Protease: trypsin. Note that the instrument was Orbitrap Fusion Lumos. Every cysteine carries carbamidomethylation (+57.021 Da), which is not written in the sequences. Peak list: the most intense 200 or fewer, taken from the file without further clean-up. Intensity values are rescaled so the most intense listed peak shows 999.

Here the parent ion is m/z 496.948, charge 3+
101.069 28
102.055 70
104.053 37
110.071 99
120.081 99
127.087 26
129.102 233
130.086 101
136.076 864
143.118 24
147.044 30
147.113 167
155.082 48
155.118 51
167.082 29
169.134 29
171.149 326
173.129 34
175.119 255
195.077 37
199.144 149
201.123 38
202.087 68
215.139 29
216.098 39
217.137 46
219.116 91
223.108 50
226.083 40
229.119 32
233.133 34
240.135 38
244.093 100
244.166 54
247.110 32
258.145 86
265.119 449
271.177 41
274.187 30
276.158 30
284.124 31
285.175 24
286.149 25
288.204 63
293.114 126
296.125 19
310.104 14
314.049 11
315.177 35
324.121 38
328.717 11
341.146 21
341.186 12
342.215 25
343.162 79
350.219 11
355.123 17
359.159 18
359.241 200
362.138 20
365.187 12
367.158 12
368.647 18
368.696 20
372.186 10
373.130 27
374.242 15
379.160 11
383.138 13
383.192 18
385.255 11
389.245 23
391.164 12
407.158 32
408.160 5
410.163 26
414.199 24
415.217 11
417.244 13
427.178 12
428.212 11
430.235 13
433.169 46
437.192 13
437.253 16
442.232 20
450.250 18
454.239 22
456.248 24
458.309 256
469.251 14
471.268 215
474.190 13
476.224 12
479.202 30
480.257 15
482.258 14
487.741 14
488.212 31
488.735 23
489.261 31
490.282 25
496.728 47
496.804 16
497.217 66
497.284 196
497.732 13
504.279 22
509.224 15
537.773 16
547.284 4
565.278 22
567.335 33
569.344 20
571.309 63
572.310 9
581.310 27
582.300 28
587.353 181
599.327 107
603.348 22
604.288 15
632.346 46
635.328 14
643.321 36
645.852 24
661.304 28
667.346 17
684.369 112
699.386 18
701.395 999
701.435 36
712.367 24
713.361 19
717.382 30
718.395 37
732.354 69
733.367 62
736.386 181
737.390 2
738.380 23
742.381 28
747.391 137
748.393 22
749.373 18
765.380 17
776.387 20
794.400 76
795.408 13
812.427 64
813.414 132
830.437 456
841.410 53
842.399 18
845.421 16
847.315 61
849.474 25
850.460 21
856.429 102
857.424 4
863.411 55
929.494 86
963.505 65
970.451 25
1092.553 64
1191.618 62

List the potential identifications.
{"VVVVENLHQPAQR": 0.99}

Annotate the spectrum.
E immonium	102.06
H immonium	110.07
a2	171.15
y1	175.12
b2	199.14
y2-NH3	286.15
y6(2+)	368.70
y4-NH3	454.24
y4	471.27
y8(2+)	482.26
y9-H2O(2+)	537.77
y5-NH3	582.30
y5	599.33
y11(2+)	645.85
y6	736.39
y6 13C	737.39
y7	849.47
y8	963.51
y9	1092.55
y10	1191.62
Likely co-fragmented peptide: YENEVALR, 2+, precursor 497.25. Ions: y2 288.20, b2 293.11, y3 359.24, b3 407.16, y4 458.31, y5 587.35, y6 701.40, y7 830.44